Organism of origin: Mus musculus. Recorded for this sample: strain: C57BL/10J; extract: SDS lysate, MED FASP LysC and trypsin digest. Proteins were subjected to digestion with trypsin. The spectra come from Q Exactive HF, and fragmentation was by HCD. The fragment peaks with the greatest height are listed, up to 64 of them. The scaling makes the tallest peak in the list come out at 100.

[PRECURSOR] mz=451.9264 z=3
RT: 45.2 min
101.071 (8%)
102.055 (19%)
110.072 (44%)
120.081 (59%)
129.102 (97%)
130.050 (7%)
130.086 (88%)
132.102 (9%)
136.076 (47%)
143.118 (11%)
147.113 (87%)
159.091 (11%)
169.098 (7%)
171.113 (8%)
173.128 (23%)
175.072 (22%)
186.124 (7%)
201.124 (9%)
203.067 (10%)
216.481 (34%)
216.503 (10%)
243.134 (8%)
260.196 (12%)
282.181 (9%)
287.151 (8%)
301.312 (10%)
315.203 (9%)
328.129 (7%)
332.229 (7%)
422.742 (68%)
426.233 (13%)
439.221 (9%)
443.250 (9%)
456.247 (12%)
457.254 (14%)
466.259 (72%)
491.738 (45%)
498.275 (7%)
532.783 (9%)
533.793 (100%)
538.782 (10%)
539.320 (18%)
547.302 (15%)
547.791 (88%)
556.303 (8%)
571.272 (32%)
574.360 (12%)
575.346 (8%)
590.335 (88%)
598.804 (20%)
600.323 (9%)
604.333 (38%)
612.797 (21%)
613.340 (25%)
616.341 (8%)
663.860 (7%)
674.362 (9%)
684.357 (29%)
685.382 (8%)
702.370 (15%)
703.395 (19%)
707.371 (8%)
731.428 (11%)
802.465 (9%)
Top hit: FRVVRADSYLK [good]
Explained intensity: 44% | Bonds covered: 4 of 10 | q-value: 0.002 | Protein: Protein N-terminal glutamine amidohydrolase (Ntaq1, Q80WB5) | Residues: 132-142 | Protein's organism: Mus musculus | Order not fixed by the main ion series: F1-D7
Interpreted peaks: 147.113 (y1), 260.196 (y2), 422.742 (b7^2), 466.259 (b8^2), 547.791 (b9^2), 604.333 (b10^2), 129.102 (y1-H2O), 130.086 (y1-NH3), 287.151 (b2-NH3), 457.254 (b8-H2O^2), 538.782 (b9-H2O^2), 120.081 (immonium F), 136.076 (immonium Y)
Further peaks fit a co-eluting peptide: KEPALLELEGKK (3+, m/z 452.27): 332.229 (y3), 426.233 (b4), 539.320 (b5), 574.360 (y5), 703.395 (y6)